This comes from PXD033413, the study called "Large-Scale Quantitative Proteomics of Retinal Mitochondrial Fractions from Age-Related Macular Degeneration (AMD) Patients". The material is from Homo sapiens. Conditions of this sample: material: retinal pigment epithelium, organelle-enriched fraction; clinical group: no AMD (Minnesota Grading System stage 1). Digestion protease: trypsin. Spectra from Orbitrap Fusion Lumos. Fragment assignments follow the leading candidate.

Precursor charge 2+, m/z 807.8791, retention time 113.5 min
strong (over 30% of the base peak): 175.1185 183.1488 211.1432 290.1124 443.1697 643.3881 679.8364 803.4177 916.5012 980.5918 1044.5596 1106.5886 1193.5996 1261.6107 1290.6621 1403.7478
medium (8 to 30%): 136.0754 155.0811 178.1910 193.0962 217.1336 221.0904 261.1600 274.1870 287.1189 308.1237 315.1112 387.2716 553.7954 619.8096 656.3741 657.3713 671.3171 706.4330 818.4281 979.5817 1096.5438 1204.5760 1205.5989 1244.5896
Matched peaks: none made
Interpretation: unassigned